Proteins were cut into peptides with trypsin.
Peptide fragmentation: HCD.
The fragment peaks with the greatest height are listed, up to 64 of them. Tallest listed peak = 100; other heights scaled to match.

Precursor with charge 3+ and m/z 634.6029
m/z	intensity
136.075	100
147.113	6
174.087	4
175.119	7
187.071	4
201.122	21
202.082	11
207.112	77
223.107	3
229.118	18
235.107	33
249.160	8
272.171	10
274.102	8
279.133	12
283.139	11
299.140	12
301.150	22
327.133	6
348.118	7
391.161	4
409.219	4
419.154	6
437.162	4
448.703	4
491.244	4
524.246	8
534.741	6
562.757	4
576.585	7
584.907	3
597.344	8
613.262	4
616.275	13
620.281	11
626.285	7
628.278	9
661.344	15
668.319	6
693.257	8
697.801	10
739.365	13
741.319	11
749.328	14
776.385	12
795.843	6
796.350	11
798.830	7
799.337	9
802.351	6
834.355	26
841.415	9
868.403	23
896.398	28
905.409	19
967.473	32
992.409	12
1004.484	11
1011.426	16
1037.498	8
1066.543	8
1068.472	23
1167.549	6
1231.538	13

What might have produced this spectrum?
1. AYADSYYYEDGGM[Oxidation]KPR - 0.99

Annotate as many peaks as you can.
136.075 immonium Y, 175.119 y1, 187.071 internal-AD, 207.112 a2, 235.107 b2, 272.171 y2, 274.102 internal-ADS, 299.140 internal-YY-CO, 327.133 internal-YY, 437.162 internal-YADS, 534.741 y9++, 597.344 y6-CH4SO, 616.275 y10++, 661.344 y6, 697.801 y11++, 741.319 y12++, 798.830 y13++, 799.337 y13++ isotope, 802.351 y14-CH4SO++, 834.355 y14++, 841.415 y8-CH4SO, 905.409 y8, 1004.484 y9-CH4SO, 1068.472 y9, 1231.538 y10